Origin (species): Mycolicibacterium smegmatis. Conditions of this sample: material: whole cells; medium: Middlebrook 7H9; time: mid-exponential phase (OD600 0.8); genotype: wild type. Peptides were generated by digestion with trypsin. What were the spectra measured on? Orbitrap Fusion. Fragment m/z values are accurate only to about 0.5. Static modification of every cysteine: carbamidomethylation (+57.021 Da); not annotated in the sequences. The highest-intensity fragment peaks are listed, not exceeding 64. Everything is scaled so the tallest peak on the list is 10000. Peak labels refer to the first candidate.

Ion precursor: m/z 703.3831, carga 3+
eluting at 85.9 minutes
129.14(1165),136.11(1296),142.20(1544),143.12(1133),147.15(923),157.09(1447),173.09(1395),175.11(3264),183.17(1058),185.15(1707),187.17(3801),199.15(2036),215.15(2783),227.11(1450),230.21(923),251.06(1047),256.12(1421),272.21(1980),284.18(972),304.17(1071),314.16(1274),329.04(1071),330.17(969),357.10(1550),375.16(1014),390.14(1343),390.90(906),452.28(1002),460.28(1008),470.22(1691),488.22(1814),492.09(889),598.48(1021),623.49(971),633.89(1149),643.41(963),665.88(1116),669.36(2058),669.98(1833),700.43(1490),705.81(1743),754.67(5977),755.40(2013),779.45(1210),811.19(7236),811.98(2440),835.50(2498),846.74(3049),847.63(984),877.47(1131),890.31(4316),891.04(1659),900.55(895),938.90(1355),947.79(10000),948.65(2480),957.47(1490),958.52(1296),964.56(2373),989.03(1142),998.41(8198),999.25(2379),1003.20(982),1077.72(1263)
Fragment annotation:
y18++ 947.79
y19++ 998.41
y15++ 811.19
y14++ 754.67
y17++ 890.31
a2 187.17
y1 175.11
y16++ 846.74
b2 215.15
y12++ 669.36
b5 488.22
b5-H2O or y13+++ 470.22
b7 700.43
y1-H2O 157.09
Y immonium 136.11
y6 779.45
y11++ 633.89
y7-NH3 877.47
y10++ 598.48
y4 460.28
y5 623.49
Best candidate: ITDSALVAAATLSDRYITAR
ID confidence: secure
Modified residues: none
Intensity explained: 52%
Backbone bonds with an ion: 14 of 19
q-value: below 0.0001
Protein match: Chaperone protein ClpB (clpB, I7G296)
Species: Mycolicibacterium smegmatis